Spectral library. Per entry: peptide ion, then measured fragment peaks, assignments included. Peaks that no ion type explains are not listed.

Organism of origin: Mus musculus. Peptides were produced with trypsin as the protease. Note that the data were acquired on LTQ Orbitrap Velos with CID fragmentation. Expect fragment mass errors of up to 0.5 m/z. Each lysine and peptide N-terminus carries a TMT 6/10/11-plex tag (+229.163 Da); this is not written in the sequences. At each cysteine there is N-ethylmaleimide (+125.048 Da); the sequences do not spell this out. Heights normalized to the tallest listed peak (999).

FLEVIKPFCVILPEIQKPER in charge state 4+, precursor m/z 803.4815
490.37	171	b2
500.34	541	y6++
591.41	115	a3
594.85	999	b6++
613.34	356	y8++
619.41	150	b3
669.89	179	y9++
716.97	226	b8++
718.32	165	b4
719.39	90	b4 iso1
726.52	148	y10++
758.67	135	y4
794.25	225	y15+++
831.14	534	b9++
880.56	500	b10++
886.54	79	y5
890.03	120	y12++
908.07	144	y18+++
936.93	380	b11++
945.77	312	y19+++
993.61	540	b12++
1012.12	924	y14++
1106.70	229	b14++
1225.63	563	y8
1226.69	301	y8 iso1
1338.79	115	y9
Chance of being right: 0.99

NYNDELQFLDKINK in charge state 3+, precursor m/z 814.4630
376.27	73	y1
480.95	999	y4++
490.29	146	y2
491.37	51	y2 iso1
603.34	151	y3
668.67	138	y7++
736.33	264	b4
737.35	119	b4 iso1
789.32	232	y9++
853.81	445	y10++
865.29	114	b5
866.24	67	b5 iso1
920.21	282	b11++
960.66	70	y4
976.78	261	b12++
978.43	77	b6
1050.01	133	y13++
1075.66	114	y5
1076.56	59	y5 iso1
1106.44	126	b7
1188.71	40	y6
1481.60	196	b10
Chance of being right: 0.99

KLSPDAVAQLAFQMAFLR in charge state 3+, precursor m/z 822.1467
394.44	87	b3++
435.29	49	y3
500.49	607	b5++
506.28	41	y4
536.04	213	b6++
585.49	375	b7++
620.74	291	b8++
637.35	99	y5
638.37	40	y5 iso1
685.18	999	b9++
741.69	696	b10++
765.39	131	y6
766.44	73	y6 iso1
777.23	540	b11++
787.58	43	b3
850.78	103	b12++
912.43	218	y7
913.47	153	y7 iso1
914.63	245	b13++
983.48	410	y8
984.48	301	y8 iso1
1015.86	256	b15++
1070.52	30	b6
1089.35	138	b16++
1096.51	158	y9
1146.04	81	b17++
1169.68	60	b7
1170.65	32	b7 iso1
1224.56	97	y10
1225.51	83	y10 iso1
1295.60	103	y11
1465.69	55	y13
Chance of being right: 0.99

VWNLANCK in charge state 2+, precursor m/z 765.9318
301.33	166	a1
329.28	390	b1
376.24	430	y1
487.28	56	a2
515.31	174	b2
601.38	93	a3
604.46	229	y2
629.36	311	b3
630.40	90	b3 iso1
718.38	431	y3
742.49	308	b4
757.26	999	precursor-H2O++
789.37	370	y4
813.38	188	b5
902.41	364	y5
903.34	92	y5 iso1
927.65	60	b6
1016.54	412	y6
1017.68	89	y6 iso1
1155.52	313	b7
1156.69	126	b7 iso1
1202.56	843	y7
1203.62	161	y7 iso1
Chance of being right: 0.99

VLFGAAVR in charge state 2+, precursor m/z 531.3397
175.23	187	y1
301.33	218	a1
329.34	393	b1
442.36	209	b2
522.48	258	precursor-H2O++
620.40	308	y6
646.47	157	b4
717.47	406	b5
733.46	999	y7
734.50	87	y7 iso1
788.54	752	b6
887.54	356	b7
Chance of being right: 0.99